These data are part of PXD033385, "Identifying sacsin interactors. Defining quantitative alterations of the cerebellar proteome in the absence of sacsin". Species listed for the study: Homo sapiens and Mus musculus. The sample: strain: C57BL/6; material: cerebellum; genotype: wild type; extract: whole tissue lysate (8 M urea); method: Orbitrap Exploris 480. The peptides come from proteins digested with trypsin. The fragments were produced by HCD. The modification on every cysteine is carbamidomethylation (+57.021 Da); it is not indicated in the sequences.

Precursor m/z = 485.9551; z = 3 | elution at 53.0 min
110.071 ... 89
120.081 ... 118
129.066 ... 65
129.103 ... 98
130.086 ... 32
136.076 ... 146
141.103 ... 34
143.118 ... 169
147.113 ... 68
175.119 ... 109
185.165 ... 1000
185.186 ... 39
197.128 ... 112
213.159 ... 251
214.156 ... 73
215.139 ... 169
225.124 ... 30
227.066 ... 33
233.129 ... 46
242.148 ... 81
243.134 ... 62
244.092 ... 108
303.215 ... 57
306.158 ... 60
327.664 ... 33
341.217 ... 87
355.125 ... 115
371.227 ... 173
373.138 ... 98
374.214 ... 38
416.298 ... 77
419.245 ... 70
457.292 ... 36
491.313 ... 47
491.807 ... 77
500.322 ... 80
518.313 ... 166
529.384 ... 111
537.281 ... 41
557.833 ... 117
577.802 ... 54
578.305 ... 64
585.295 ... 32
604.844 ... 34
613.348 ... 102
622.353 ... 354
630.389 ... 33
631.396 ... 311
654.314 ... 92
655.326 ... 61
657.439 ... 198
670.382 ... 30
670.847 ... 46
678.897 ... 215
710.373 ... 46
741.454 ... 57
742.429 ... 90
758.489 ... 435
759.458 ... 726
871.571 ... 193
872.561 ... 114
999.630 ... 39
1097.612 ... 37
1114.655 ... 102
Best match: VLEDQLTQILRK, 99%
Calculated mass: 1454.8457 Da | Explained intensity: 59% | Bond coverage: 11 of 11 | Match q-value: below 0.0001 | Precursor neutral mass: 1454.843 Da | Order taken from the database: none
Identified fragments:
mz,ion
147.113,y1
303.215,y2
416.298,y3
529.384,y4
657.439,y5
758.489,y6
871.571,y7
999.630,y8
500.322,y8(2+)
1114.655,y9
557.833,y9(2+)
622.353,y10(2+)
678.897,y11(2+)
213.159,b2
585.295,b5
129.103,y1-H2O
130.086,y1-NH3
741.454,y6-NH3
491.313,y8-H2O(2+)
491.807,y8-NH3(2+)
613.348,y10-H2O(2+)
670.382,y11-NH3(2+)
185.165,a2
197.128,internal LT-H2O
214.156,internal QL-CO
215.139,internal LT
225.124,internal LE-H2O
242.148,internal QL
243.134,internal LE
244.092,internal DQ
355.125,internal EDQ-H2O
373.138,internal EDQ
Likely also present: VIQIVLMR/2 at m/z 486.31, with y1 175.119, y2 306.158, b3 341.217, y3 419.245, y4 518.313, y5 631.396, y6 759.458